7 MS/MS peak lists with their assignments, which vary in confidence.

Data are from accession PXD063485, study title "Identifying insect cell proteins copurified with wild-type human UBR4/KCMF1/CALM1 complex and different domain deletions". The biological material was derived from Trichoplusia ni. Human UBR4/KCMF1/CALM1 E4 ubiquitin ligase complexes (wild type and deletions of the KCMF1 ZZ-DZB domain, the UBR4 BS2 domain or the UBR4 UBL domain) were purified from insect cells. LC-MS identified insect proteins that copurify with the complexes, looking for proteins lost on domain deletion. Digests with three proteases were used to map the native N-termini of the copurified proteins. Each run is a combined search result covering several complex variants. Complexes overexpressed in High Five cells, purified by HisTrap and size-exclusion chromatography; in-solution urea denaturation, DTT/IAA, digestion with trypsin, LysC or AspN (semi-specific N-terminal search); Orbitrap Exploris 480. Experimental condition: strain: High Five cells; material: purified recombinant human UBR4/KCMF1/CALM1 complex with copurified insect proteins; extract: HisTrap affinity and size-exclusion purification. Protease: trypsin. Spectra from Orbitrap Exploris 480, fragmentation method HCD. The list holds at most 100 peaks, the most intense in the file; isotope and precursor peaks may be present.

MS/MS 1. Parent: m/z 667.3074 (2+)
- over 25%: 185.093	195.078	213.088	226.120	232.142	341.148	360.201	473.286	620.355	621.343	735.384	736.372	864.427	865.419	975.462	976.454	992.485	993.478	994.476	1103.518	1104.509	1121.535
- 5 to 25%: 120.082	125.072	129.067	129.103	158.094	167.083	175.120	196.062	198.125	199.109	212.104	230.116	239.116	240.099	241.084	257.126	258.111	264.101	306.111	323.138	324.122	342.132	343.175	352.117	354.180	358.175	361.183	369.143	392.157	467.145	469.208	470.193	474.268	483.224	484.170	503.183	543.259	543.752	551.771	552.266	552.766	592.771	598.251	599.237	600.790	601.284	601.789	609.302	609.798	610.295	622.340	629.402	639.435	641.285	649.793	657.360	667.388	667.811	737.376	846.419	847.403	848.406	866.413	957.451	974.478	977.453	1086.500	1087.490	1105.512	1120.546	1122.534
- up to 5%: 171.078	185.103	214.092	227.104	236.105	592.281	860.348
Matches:
1) DPQQEDFLQGR as its M+1 isotope (confidence 75%)
2) DPQ(deam)QEDFLQGR (confidence 10%)
3) DPQQ(deam)EDFLQGR (confidence 5%)
Organism: Trichoplusia ni | Neutral mass: 1332.600 Da (M+1 peak)
Ion assignments, taking the likeliest candidate:
864.427  y7
992.485  y8
185.093  a2
232.142  y2
620.355  y5
213.088  b2
735.384  y6
975.462  y8-NH3
360.201  y3
1103.518  y9-NH3
473.286  y4
195.078  b2-H2O
226.120  internal-PQ
341.148  b3
240.099  internal-QE-H2O
552.266  y9-NH3(2+)
609.798  y10(2+) isotope
175.120  y1
323.138  b3-H2O
1120.546  y9
974.478  y8-H2O
120.082  imm(F)
230.116  internal-QE-CO
846.419  y7-H2O
598.251  b5
158.094  y1-NH3
354.180  internal-PQQ
552.766  y9-NH3(2+) isotope
324.122  b3-NH3
600.790  y10-NH3(2+)
469.208  b4
609.302  y10(2+)
343.175  y3-NH3
198.125  internal-PQ-CO
258.111  internal-QE
847.403  y7-NH3
610.295  y10(2+) 2nd isotope
257.126  internal-QQ
551.771  y9-H2O(2+)
483.224  internal-PQQE
848.406  y7-NH3 isotope
860.348  b7
214.092  b2 isotope

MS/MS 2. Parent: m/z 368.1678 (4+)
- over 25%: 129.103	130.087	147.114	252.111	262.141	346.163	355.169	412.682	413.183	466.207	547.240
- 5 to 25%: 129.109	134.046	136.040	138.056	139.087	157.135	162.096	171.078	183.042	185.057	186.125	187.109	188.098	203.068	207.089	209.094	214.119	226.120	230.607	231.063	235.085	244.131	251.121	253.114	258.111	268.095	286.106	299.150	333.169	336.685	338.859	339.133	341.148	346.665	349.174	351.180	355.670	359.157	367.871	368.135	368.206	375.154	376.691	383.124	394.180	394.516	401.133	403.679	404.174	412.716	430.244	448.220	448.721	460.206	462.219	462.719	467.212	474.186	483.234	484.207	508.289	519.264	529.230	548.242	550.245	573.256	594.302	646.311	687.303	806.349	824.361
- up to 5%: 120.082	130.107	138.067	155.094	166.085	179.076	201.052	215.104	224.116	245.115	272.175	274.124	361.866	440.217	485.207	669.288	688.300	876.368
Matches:
1) HNVDKDDVDT(-h2o)SDK (confidence 55%)
2) HNVDKDDVD(-h2o)TSDK (confidence 15%)
3) HNVDKDDVDTS(-h2o)DK (confidence 15%)
These differ only in where the modification sits.
Organism: Trichoplusia ni | Neutral mass: 1468.642 Da
Ion assignments, taking the likeliest candidate:
412.682  b7(2+)
129.103  y1-H2O
252.111  b2
547.240  y5
355.169  b6(2+)
466.207  b4
130.087  y1-NH3
413.183  b7(2+) isotope
346.163  b6-H2O(2+)
262.141  y2
147.114  y1
333.169  b3-H2O
351.180  b3
244.131  y2-H2O
404.174  b7-NH3(2+)
349.174  y3
231.063  internal-DD
355.670  b6(2+) isotope
403.679  b7-H2O(2+)
474.186  internal-DKDD
235.085  b2-NH3
529.230  y5-H2O
187.109  internal-VD-CO
346.665  b6-H2O(2+) isotope
286.106  internal-DT(-h2o)S
824.361  b7
548.242  y5 isotope
186.125  internal-NV-CO
401.133  internal-DT(-h2o)SD
462.219  b8(2+)
203.068  internal-SD
594.302  b5
171.078  internal-T(-h2o)S
646.311  y6
214.119  internal-NV
359.157  internal-DKD
467.212  b4 isotope
268.095  internal-DT(-h2o)S-H2O
462.719  b8(2+) isotope
253.114  b2 isotope
806.349  b7-H2O
185.057  internal-SD-H2O
130.107  y1-H2O isotope
245.115  y2-NH3
215.104  internal-VD
166.085  y3-H2O(2+)
274.124  y5(2+)
876.368  y8
224.116  a2

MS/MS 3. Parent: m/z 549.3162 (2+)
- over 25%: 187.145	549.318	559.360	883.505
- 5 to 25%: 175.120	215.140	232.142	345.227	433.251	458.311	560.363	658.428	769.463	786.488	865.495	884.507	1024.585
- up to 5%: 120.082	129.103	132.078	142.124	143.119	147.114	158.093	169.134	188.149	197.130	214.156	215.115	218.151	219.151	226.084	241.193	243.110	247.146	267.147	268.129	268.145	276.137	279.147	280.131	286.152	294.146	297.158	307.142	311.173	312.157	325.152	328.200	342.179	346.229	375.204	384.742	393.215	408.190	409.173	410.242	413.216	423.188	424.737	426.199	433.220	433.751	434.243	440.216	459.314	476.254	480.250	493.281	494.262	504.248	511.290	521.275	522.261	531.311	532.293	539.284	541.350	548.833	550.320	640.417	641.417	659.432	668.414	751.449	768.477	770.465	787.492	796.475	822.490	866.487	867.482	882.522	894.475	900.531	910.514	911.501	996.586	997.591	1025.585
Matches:
1) TIN(-nh3)QVTLLGR (confidence 40%)
Neutral mass: 1096.618 Da
Ion assignments:
549.318  prec(2+)
187.145  a2
883.505  y8
559.360  y5
884.507  y8 isotope
175.120  y1
215.140  b2
232.142  y2
769.463  y7-NH3
786.488  y7
458.311  y4
345.227  y3
433.251  y8-H2O(2+)
865.495  y8-H2O
560.363  y5 isotope
658.428  y6
312.157  b3
433.751  y8-H2O(2+) isotope
787.492  y7 isotope
325.152  internal-N(-nh3)QV
188.149  a2 isotope
539.284  b5
640.417  y6-H2O
996.586  y9
659.432  y6 isotope
511.290  a5
158.093  y1-NH3
541.350  y5-H2O
521.275  b5-H2O
770.465  y7-NH3 isotope
226.084  internal-N(-nh3)Q
328.200  y3-NH3
215.115  y2-NH3
197.130  b2-H2O
768.477  y7-H2O
426.199  internal-N(-nh3)QVT
522.261  b5-NH3
997.591  y9 isotope
440.216  b4
346.229  y3 isotope
641.417  y6-H2O isotope
384.742  y7-H2O(2+)
294.146  b3-H2O
459.314  y4 isotope
423.188  b4-NH3

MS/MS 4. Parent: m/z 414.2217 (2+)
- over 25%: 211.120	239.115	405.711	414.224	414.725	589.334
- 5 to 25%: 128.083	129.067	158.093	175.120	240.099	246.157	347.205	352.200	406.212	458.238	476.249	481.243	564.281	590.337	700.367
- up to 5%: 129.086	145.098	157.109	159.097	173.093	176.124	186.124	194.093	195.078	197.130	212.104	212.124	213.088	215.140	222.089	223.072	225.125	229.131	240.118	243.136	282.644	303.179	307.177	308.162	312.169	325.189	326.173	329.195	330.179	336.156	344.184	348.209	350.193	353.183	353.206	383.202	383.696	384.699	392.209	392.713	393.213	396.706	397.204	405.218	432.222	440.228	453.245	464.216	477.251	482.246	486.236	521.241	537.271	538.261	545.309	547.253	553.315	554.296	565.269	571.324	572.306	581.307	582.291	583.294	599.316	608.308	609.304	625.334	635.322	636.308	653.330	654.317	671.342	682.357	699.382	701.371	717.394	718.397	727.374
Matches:
1) QQLQ(-nh3)TAR (confidence 65%)
2) QQ(-nh3)LQTAR (confidence 5%)
These differ only in where the modification sits.
Neutral mass: 826.429 Da
Ion assignments, taking the likeliest candidate:
414.224  prec(2+)
239.115  b2-H2O
414.725  prec(2+) isotope
405.711  prec-NH3(2+)
175.120  y1
347.205  y3
406.212  prec-NH3(2+) isotope
158.093  y1-NH3
240.099  b2-NH3
481.243  b4
352.200  b3-H2O
458.238  y4
564.281  b5-H2O
246.157  y2
229.131  a2
308.162  internal-LQ(-nh3)T-H2O
330.179  y3-NH3
582.291  b5
405.218  prec-H2O(2+)
653.330  b6
240.118  b2-H2O isotope
635.322  b6-H2O
464.216  b4-NH3
565.269  b5-NH3
571.324  y5
350.193  y6(2+)
195.078  internal-Q(-nh3)T-H2O
173.093  internal-TA
197.130  internal-LQ(-nh3)-CO
453.245  a4
636.308  b6-NH3
699.382  y6
482.246  b4 isotope
682.357  y6-NH3
554.296  y5-NH3
353.183  b3-NH3
348.209  y3 isotope
583.294  b5 isotope
213.088  internal-Q(-nh3)T
329.195  y3-H2O
553.315  y5-H2O
145.098  internal-TA-CO
176.124  y1 isotope
326.173  internal-LQ(-nh3)T
157.109  y1-H2O
159.097  y1-NH3 isotope
440.228  y4-H2O
625.334  a6
225.125  internal-LQ(-nh3)
353.206  b3-H2O isotope

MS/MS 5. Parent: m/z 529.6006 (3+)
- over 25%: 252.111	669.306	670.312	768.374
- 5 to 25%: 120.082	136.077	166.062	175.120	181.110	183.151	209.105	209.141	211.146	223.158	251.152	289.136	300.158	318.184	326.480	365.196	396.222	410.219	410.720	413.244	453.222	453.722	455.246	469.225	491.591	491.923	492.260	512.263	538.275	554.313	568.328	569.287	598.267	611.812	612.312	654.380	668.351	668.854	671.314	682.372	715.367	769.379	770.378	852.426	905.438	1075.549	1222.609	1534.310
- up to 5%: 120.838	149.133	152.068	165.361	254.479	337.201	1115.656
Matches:
1) (carb)-AHIFGLHVAEYMR (confidence 85%)
Theoretical neutral mass: 1585.7824 Da | Precursor error: -1.5 ppm | Bonds covered: 11 of 12 | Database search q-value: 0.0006 | Organism: Trichoplusia ni | Neutral mass: 1585.780 Da
Ion assignments:
669.306  y5
768.374  y6
252.111  b2
670.312  y5 isotope
682.372  b6
611.812  y10(2+)
569.287  b5
598.267  y4
769.379  y6 isotope
453.222  y7(2+)
410.219  b7(2+)
905.438  y7
175.120  y1
365.196  b3
668.854  y11(2+) isotope
668.351  y11(2+)
469.225  y3
770.378  y6 2nd isotope
612.312  y10(2+) isotope
289.136  y2-NH3
512.263  b4
455.246  internal-HIFG
538.275  y9(2+)
223.158  internal-HI-CO
318.184  internal-IFG
410.720  b7(2+) isotope
120.082  imm(F)
251.152  internal-HI
654.380  a6
300.158  internal-VAE
671.314  y5 2nd isotope
136.077  imm(Y)
1222.609  y10
491.923  y12(3+) isotope
491.591  y12(3+)
492.260  y12(3+) 2nd isotope
1075.549  y9
453.722  y7(2+) isotope
337.201  a3

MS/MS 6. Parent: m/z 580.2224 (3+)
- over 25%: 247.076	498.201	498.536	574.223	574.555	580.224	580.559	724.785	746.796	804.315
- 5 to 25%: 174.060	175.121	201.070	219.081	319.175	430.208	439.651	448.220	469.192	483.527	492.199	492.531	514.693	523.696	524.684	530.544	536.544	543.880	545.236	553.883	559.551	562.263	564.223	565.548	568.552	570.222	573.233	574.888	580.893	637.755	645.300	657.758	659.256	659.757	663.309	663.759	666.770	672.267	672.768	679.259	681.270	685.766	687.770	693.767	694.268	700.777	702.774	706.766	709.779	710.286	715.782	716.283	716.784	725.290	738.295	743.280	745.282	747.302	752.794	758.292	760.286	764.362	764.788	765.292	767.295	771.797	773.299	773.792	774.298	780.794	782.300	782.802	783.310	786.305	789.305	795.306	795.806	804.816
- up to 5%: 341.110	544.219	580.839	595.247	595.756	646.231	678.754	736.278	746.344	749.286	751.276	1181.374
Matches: unknown
Neutral mass: 1737.645 Da

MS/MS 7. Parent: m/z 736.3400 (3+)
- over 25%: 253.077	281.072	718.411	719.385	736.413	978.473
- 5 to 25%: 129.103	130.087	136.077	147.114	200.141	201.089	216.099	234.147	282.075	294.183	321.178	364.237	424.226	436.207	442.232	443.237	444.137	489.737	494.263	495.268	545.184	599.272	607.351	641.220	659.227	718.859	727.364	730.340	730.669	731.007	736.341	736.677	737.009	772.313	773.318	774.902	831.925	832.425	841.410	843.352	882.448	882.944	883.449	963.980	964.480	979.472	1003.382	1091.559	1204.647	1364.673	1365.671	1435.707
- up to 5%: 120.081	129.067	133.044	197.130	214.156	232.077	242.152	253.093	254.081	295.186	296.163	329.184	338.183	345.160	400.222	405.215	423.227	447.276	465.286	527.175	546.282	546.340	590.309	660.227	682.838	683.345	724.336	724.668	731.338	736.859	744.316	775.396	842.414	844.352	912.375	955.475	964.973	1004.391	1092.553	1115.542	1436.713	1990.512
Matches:
1) C(pyrocam)HYTNIAC(cam)LLHNKYDSSK (confidence 75%)
Neutral mass: 2205.998 Da
Ion assignments:
281.072  b2
253.077  a2
978.473  y8
444.137  b3
736.677  prec(3+) isotope
963.980  y16(2+)
841.410  y7
129.103  y1-H2O
772.313  b6
882.448  y15(2+)
321.178  y3
736.341  prec(3+)
659.227  b5
147.114  y1
882.944  y15(2+) isotope
730.669  prec-NH3(3+)
1091.559  y9
545.184  b4
964.480  y16(2+) isotope
130.087  y1-NH3
489.737  y8(2+)
216.099  internal-TN
599.272  y5
1435.707  y12
136.077  imm(Y)
831.925  y14(2+)
843.352  b7
774.902  y13(2+)
727.364  y6
1364.673  y11
234.147  y2
979.472  y8 isotope
731.007  prec-NH3(3+) isotope
832.425  y14(2+) isotope
773.318  b6 isotope
1003.382  b8
364.237  internal-LLH
1204.647  y10
883.449  y15(2+) 2nd isotope
436.207  y4
737.009  prec(3+) 2nd isotope
730.340  prec-H2O(3+)
1365.671  y11 isotope
282.075  b2 isotope
641.220  b5-H2O
546.282  y9(2+)
133.044  imm(C(cam))
955.475  y16-NH3(2+)
842.414  y7 isotope
527.175  b4-H2O
682.838  y11(2+)
744.316  a6
660.227  b5 isotope
1092.553  y9 isotope
1436.713  y12 isotope
683.345  y11(2+) isotope
844.352  b7 isotope
345.160  internal-IAC(cam)
1004.391  b8 isotope
254.081  a2 isotope
329.184  internal-TNI
232.077  internal-AC(cam)
400.222  internal-TNIA
731.338  prec-NH3(3+) 2nd isotope